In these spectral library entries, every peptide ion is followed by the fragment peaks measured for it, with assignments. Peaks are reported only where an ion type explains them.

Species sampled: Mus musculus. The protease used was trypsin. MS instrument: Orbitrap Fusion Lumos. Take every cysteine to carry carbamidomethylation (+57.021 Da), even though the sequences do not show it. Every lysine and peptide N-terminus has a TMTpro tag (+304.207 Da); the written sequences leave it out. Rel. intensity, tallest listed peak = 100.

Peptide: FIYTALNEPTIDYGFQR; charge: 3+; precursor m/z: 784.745
- (120.081,39) [imm F]
- (136.075,47) [imm Y]
- (171.113,11) [int(PT-28)]
- (175.119,27) [y1]
- (181.097,11) [int(PT-18)]
- (199.107,13) [int(PT)]
- (226.082,11) [int(NE-18)]
- (244.092,12) [int(NE)]
- (305.214,39) [whole tag]
- (424.288,11) [a1]
- (452.282,67) [b1]
- (507.266,12) [y4]
- (565.366,90) [b2]
- (670.330,96) [y5]
- (728.429,56) [b3]
- (811.466,72) [b4-18]
- (829.476,41) [b4]
- (882.502,21) [b5-18]
- (898.439,23) [y7]
- (900.514,53) [b5]
- (999.486,24) [y8]
- (1013.596,12) [b6]
- (1096.540,100) [y9]
- (1339.625,17) [y11]
P(correct): 0.99

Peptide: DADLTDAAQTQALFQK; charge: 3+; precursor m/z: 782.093
- (120.080,15) [imm F]
- (212.102,18) [int(QT-18)]
- (230.113,13) [int(QT)]
- (305.214,29) [whole tag]
- (420.240,16) [b1]
- (451.319,100) [y1]
- (562.351,13) [y2-17]
- (579.377,28) [y2]
- (606.304,74) [b3]
- (691.394,40) [a4]
- (719.388,56) [b4]
- (726.445,38) [y3]
- (802.425,46) [b5-18]
- (820.435,25) [b5]
- (839.529,21) [y4]
- (910.565,9) [y5]
- (917.452,32) [b6-18]
- (935.461,57) [b6]
- (1006.499,53) [b7]
- (1077.536,44) [b8]
P(correct): 0.98

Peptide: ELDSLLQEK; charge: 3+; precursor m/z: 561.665
- (201.123,10) [int(SL)]
- (242.149,5) [int(LQ)]
- (305.214,16) [whole tag]
- (406.262,5) [a1]
- (434.256,30) [b1]
- (451.319,70) [y1]
- (547.340,13) [b2]
- (580.362,47) [y2]
- (662.367,55) [b3]
- (690.406,18) [y3-18]
- (691.394,26) [y3-17]
- (708.419,26) [y3]
- (721.404,10) [a4]
- (731.388,51) [b4-18]
- (749.399,100) [b4]
- (821.503,5) [y4]
- (834.488,22) [a5]
- (844.472,20) [b5-18]
- (862.482,53) [b5]
- (975.567,8) [b6]
P(correct): 0.99